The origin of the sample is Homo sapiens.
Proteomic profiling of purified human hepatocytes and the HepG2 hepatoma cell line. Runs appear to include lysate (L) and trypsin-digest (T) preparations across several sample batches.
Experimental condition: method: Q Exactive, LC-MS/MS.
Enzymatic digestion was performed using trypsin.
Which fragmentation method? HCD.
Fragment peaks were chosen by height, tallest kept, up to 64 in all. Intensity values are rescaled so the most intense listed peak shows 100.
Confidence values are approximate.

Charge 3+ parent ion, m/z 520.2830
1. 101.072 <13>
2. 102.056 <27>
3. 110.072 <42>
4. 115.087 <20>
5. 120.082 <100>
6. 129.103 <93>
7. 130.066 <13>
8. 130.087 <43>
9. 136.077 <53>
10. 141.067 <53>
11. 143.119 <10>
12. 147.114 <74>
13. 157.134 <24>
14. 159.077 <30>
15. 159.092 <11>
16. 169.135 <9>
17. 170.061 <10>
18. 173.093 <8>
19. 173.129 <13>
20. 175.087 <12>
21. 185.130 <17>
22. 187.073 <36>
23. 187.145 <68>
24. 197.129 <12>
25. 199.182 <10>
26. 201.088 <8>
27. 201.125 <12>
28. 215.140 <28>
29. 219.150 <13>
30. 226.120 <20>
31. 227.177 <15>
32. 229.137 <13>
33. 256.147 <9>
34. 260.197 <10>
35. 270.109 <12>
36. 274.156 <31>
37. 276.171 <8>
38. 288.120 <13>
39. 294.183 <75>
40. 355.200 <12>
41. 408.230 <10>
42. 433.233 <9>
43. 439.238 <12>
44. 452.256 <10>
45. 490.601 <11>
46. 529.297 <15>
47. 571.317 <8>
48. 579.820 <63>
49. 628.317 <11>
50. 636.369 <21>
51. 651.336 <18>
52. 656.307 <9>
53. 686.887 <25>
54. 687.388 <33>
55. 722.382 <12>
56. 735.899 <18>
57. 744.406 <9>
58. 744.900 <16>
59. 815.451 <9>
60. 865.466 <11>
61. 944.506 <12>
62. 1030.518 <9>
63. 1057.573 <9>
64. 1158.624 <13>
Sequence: ADTLTLEERVHFK (confidence 0.99)
PTMs: none; Elemental formula: C69H111N19O22; Explained intensity: 62%; Protein: Septin-9 (SEPTIN9, Q9UHD8); Location: 446-458; Measured neutral mass: 1557.827 Da
Fragment matches: [(147.114, "y1"), (294.183, "y2"), (815.451, "y6"), (408.230, "y6++"), (944.506, "y7"), (1057.573, "y8"), (529.297, "y8++"), (1158.624, "y9"), (579.820, "y9++"), (636.369, "y10++"), (686.887, "y11++"), (744.406, "y12++"), (187.073, "b2"), (288.120, "b3"), (129.103, "y1-H2O"), (130.087, "y1-NH3"), (276.171, "y2-H2O"), (571.317, "y9-NH3++"), (735.899, "y12-NH3++"), (270.109, "b3-H2O"), (159.077, "a2"), (187.145, "internal TL-CO"), (197.129, "internal TL-H2O"), (215.140, "internal TL"), (102.056, "imm E"), (110.072, "imm H"), (120.082, "imm F"), (687.388, "y11++ isotope")]